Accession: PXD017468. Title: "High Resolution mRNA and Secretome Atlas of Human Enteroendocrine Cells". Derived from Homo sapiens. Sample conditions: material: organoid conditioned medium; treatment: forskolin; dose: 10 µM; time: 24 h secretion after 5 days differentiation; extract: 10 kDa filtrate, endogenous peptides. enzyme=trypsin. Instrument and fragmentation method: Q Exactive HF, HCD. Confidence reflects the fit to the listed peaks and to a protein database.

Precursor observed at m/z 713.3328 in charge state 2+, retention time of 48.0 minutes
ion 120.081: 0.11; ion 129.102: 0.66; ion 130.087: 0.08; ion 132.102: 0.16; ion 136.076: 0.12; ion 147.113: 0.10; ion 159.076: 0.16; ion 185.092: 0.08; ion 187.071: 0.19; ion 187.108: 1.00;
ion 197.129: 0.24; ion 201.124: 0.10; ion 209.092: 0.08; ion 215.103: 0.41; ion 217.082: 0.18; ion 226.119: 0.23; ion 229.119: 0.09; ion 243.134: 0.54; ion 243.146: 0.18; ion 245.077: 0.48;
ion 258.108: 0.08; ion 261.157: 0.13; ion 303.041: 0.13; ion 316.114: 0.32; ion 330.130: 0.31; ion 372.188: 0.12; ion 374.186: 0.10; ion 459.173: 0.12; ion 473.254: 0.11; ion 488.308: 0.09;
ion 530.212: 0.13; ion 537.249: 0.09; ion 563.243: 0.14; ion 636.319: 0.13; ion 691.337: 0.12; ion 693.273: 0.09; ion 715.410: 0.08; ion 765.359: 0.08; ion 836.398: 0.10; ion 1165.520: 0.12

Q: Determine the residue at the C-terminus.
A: Residue: leucine or isoleucine (L/I).

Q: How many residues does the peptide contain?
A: The peptide is 12 residues long.

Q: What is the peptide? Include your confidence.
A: {"DVDEAYMNKVEL": 0.99}

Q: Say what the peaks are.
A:
y1	132.102
imm. Y	136.076
a2	187.108
b2	215.103
y2-H2O	243.134
internal DEA	316.114
b3	330.130
internal MNK	374.186
b4	459.173
internal MNKV	473.254
y4	488.308
b5	530.212
internal YMNK	537.249
b6	693.273
b10	1165.520

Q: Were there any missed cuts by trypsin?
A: The number of missed sites is 1: after K9.